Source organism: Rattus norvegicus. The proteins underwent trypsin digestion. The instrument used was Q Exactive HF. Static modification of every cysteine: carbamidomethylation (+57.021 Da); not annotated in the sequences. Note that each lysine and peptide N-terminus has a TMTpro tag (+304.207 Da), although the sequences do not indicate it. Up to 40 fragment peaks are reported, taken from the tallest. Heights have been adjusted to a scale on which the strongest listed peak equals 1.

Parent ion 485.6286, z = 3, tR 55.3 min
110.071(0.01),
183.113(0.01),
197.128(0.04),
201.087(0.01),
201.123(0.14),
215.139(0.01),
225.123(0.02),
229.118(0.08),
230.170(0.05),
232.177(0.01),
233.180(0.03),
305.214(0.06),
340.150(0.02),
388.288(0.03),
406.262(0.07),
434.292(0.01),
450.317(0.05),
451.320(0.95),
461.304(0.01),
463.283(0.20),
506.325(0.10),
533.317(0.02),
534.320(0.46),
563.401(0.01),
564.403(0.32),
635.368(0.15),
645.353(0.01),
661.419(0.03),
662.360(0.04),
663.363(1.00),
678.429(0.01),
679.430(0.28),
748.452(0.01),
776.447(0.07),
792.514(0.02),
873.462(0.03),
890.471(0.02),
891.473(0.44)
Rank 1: TGAELDIK, 0.99
Modifications: only the fixed ones | Chemical formula: C52[13C]14H113N11[15N]4O20 | Precursor error: +0.2 ppm | Intensity explained: 91% | Bonds covered: 7 of 7 | Taxon: Rattus norvegicus | Order not fixed by the main ion series: none
Identified fragments:
ion	m/z
y1	451.320
y2	564.403
y3	679.430
y4	792.514
b1	406.262
b2	463.283
b3	534.320
b4	663.363
b5	776.447
b6	891.473
y1-NH3	434.292
y3-H2O	661.419
b4-H2O	645.353
b6-H2O	873.462
a3	506.325
a4	635.368
a5	748.452
internal AE	201.087
internal LD-CO	201.123
internal LD	229.118
intact tag	305.214